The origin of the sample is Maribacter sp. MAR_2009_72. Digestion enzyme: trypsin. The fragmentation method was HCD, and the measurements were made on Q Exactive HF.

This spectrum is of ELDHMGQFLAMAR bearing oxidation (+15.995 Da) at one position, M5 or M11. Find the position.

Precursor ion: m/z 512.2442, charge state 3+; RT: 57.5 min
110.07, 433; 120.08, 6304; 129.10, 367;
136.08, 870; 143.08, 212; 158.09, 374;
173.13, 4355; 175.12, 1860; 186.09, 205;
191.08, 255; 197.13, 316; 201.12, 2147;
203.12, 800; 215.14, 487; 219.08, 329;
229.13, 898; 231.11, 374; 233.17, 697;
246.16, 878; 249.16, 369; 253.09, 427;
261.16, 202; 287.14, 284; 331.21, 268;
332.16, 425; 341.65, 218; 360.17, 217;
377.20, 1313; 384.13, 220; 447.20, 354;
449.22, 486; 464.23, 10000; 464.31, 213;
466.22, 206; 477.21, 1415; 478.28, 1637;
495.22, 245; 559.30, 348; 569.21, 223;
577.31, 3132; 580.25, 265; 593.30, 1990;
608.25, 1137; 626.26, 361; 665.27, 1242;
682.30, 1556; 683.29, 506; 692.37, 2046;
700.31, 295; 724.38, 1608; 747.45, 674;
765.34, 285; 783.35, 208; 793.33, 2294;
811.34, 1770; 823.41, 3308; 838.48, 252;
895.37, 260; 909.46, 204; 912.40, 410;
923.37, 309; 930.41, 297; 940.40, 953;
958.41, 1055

M11, not M5, is consistent with y4 at 464.23, y5 at 577.31 and b7 at 811.34. M11 carries the modification: ELDHMGQFLAM[Oxidation]AR.

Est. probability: 0.99
Peak annotations:
110.07  Imm-H
120.08  Imm-F
158.09  y1-17
175.12  y1
186.09  internal GQ
191.08  internal AM[Oxidation]-28
215.14  a2
219.08  internal AM[Oxidation]
229.13  y2-17
233.17  internal FL-28
246.16  y2
253.09  internal DH
261.16  internal FL
332.16  internal LAM[Oxidation]
384.13  internal DHM
447.20  y4-17
464.23  y4
477.21  b4-18
495.22  b4
577.31  y5
608.25  b5-18
626.26  b5
665.27  b6-18
683.29  b6
724.38  y6
783.35  a7
793.33  b7-18
811.34  b7
909.46  y8
930.41  a8
940.40  b8-18
958.41  b8